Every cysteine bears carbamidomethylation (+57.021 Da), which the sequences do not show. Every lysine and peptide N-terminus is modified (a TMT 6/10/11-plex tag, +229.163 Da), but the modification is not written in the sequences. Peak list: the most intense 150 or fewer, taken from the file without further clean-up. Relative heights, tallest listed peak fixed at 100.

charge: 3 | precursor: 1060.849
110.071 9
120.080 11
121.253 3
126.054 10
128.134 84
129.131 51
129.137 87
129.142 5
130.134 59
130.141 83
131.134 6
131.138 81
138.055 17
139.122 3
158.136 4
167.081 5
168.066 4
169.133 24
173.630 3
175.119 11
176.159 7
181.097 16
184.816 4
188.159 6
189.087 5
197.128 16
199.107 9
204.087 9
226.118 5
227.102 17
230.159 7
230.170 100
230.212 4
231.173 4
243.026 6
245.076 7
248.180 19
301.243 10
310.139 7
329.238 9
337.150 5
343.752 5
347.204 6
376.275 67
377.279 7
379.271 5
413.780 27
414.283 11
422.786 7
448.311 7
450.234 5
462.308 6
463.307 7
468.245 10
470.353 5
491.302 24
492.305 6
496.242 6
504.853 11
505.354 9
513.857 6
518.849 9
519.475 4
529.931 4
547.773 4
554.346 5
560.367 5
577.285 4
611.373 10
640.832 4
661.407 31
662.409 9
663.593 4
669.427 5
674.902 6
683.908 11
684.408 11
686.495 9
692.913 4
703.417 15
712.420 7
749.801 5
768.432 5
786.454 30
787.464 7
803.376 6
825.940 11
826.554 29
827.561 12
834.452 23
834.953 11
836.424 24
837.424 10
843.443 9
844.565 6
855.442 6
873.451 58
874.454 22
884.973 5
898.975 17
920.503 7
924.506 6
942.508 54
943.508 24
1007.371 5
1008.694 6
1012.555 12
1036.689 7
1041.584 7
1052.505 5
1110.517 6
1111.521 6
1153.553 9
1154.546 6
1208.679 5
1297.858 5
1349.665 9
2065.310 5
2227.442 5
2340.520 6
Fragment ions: 230.170 intact tag, 129.137 tag reporter, 128.134 tag reporter, 130.141 tag reporter, 131.138 tag reporter, 376.275 y(1), 130.134 tag reporter, 942.508 y(7)-H3PO4, 129.131 tag reporter, 661.407 y(4), 826.554 b(4)-H3PO4, 413.780 b(4)-H3PO4^2+, 943.508 y(7)-H3PO4 isotope, 491.302 y(2), 834.452 b(12)-H3PO4^2+, 898.975 b(13)-H3PO4^2+, 827.561 b(4)-H3PO4 isotope, 684.408 b(9)-H3PO4^2+ isotope, 120.080 Imm-F, 414.283 b(4)-H3PO4^2+ isotope, 834.953 b(12)-H3PO4^2+ isotope, 683.908 b(9)-H3PO4^2+, 301.243 a(1), 329.238 b(1), 686.495 b(2), 518.849 b(6)-H3PO4^2+, 662.409 y(4) isotope, 377.279 y(1) isotope, 712.420 b(10)-H3PO4^2+, 1036.689 b(6)-H3PO4, 1041.584 y(8)-H3PO4, 492.305 y(2) isotope, 131.134 tag reporter, 462.308 b(5)-H3PO4^2+, 129.142 tag reporter, 343.752 b(2)^2+, 379.271 b(3)^2+, 231.173 intact tag isotope
Proposed sequence: VKAS[+79.9663]PITNDGEDEFVPS[+79.9663]DGLDK (confidence 0.99)
Formula: C124[13C]12H219N28[15N]3O51P2
Calculated monoisotopic mass: 3179.5285 Da
Intensity explained: 59%
Backbone bonds with an ion: 6 of 21
Taxon: Homo sapiens
Stretches of unproven order: S4-D18, G19-L20

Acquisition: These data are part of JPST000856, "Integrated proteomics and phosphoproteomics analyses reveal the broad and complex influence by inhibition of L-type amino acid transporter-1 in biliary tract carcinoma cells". This one is from Homo sapiens. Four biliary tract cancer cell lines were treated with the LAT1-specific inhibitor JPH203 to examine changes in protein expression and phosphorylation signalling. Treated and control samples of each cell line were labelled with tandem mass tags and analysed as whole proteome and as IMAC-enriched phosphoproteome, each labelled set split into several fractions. The proteins underwent trypsin digestion. Mass spectrometer: Q Exactive.